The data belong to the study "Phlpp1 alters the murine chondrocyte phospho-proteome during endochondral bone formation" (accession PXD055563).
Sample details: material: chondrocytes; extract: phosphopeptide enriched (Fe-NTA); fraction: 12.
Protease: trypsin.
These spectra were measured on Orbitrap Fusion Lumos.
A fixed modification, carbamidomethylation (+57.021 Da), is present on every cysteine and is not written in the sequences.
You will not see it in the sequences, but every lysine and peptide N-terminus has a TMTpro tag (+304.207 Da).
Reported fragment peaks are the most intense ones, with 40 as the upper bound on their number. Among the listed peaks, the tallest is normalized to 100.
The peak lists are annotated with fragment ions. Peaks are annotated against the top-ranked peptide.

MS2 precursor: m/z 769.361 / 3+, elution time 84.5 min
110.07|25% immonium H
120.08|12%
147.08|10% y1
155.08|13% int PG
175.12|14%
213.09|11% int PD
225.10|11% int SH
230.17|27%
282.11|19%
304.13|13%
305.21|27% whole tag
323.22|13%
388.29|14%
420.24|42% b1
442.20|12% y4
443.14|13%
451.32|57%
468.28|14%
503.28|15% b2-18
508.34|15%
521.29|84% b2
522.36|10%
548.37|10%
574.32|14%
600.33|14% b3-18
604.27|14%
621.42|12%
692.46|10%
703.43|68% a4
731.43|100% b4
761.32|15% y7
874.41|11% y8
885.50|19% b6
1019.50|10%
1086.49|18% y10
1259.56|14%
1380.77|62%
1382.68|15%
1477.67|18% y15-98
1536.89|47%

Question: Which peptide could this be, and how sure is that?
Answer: DTPLPGPAS[Phospho]PDLMTSHSAQ - 0.99

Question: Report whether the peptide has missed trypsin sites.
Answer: None present.

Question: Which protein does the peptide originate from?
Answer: Nuclear factor of activated T-cells c3 isoform IB-deltaXa (Nfatc3, Q3UZ64), residues 1058 to 1076.